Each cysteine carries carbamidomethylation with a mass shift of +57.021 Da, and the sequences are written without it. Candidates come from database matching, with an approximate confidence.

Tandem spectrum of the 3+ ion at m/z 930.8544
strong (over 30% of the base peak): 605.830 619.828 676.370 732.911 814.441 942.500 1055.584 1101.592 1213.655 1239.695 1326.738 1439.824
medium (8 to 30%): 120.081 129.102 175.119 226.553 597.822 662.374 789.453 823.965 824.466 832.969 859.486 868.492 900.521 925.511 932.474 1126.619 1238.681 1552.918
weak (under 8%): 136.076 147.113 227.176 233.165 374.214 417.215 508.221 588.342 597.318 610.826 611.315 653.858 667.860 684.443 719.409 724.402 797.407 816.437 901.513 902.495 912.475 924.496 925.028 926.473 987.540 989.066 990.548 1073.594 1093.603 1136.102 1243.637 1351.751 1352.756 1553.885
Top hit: TRSILITDSNHIILSAIQPETIAQR
Posterior probability: 0.99
Other candidates: nothing close
Monoisotopic mass: 2789.5399 Da; Precursor error: +0.5 ppm; Cleavages seen: 15 of 24; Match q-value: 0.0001; From protein: Putative regulatory protein Ferpe_1962 (Ferpe_1962, H9UER7); Position in protein: 51-75; Protein's organism: Fervidobacterium pennivorans; Measured neutral mass: 2789.541 Da
Ion assignments:
175.12: y1
227.18: internal-IL
374.21: y3
588.34: y5
610.83: b11-H2O 2+
611.32: b11-NH3 2+
619.83: b11 2+
667.86: b12-NH3 2+
676.37: b12 2+
684.44: b6
724.40: b13-NH3 2+
732.91: b13 2+
789.45: b14 2+
797.41: y7-NH3
814.44: y7
823.97: b15-H2O 2+
824.47: b15-NH3 2+
832.97: b15 2+
859.49: b16-H2O 2+
868.49: b16 2+
900.52: b8
924.50: y8-H2O
925.03: b17 2+
942.50: y8
987.54: b9
989.07: b18 2+
1055.58: y9
1073.59: a10
1093.60: b20-NH3 2+
1101.59: b10
1126.62: y10
1213.66: y11
1326.74: y12
1439.82: y13
1552.92: y14

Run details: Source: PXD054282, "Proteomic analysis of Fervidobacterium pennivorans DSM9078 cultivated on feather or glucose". The sample was prepared from Fervidobacterium pennivorans DSM 9078. Recorded for this sample: strain: DSM 9078; genome: CP003260. Protease used: trypsin. Source instrument: Orbitrap Exploris 480.